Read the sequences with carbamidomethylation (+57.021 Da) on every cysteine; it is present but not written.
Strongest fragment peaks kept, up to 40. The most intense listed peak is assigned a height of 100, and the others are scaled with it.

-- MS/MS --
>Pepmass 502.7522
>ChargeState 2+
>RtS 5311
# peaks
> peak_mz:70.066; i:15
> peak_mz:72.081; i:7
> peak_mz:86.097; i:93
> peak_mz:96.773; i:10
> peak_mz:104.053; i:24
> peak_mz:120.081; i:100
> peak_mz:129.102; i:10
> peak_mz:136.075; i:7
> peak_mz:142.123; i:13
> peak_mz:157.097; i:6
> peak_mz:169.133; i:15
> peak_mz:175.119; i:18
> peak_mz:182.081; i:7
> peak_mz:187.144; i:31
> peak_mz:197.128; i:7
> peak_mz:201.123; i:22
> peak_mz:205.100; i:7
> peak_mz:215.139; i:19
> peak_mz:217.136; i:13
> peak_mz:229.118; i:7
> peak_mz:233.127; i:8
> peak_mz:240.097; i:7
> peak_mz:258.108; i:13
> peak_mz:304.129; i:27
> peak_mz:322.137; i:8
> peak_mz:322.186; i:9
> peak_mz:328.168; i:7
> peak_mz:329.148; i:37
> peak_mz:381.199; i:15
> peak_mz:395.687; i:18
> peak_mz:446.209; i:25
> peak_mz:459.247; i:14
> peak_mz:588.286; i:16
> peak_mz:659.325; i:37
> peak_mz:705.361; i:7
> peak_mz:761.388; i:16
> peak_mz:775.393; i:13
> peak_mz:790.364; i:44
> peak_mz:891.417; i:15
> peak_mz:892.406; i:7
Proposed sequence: LTMAEHFR [firm]
Modifications: none | Calculated monoisotopic mass: 1003.4909 Da | Bonds covered: 7 of 7 | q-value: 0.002 | Precursor neutral mass: 1003.490 Da | Specificity: one end was not made by the enzyme | Stretches of unproven order: none
Assigned peaks:
120.08  Imm-F
86.10  Imm-L/I
790.36  y6
659.33  y5
187.14  a2
304.13  int TMA
446.21  y7++
104.05  Imm-M
215.14  b2
395.69  y6++
175.12  y1
588.29  y4
891.42  y7
459.25  y3
322.19  y2
328.17  b3-H2O
197.13  b2-H2O

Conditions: Sample details: organism: Synechococcus; treatment: cyanophage infection. Digested with trypsin. The mass spectrometer used was Q Exactive, with HCD as the fragmentation method.